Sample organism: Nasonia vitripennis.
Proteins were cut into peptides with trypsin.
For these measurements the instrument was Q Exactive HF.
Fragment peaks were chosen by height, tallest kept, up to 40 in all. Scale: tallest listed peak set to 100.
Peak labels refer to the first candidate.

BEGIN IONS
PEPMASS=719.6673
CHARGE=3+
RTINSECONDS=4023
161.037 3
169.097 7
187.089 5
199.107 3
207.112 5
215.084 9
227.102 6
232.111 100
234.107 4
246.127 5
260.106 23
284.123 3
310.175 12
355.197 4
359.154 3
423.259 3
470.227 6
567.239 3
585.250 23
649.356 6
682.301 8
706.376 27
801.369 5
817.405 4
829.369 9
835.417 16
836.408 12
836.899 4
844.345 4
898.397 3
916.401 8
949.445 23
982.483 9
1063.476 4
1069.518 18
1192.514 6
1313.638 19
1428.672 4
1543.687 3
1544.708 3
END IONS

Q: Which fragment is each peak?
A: y2 +YK 310.175, y3 +I 423.259, y5 +PE 649.356, y6 +G 706.376, y7 +E 835.417, y8 +F 982.483, y9 +S 1069.518, y11 +PF 1313.638, y12 +D 1428.672, y13 +D 1543.687, y16²⁺ +PEK 949.445, b2 +C[+57.0215]V 260.106, b7 844.345, y7-H2O 817.405, a2 232.111, internal PE-CO 199.107, internal PE 227.102, internal EGP 284.123, internal PEK 355.197, internal KDD 359.154, internal PEKDD 585.250, internal PEKDDP 682.301

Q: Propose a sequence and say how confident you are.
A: C[+57.0215]VPEKDDPFSFEGPEIYK, 0.99

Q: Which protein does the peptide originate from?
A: Nucleosome assembly protein 1-like 4 (A0A7M6UCW4), residues 224 to 241 (not unique: other genes encoding it, 3).

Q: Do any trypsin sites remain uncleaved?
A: 1 in total, after K5.

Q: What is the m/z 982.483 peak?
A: Peak at m/z 982.483, assigned y8: the last 8 residues (FEGPEIYK), charge 1+.

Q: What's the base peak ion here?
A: That peak, m/z 232.111, is a2: the first 2 residues (CV), charge 1+, minus CO.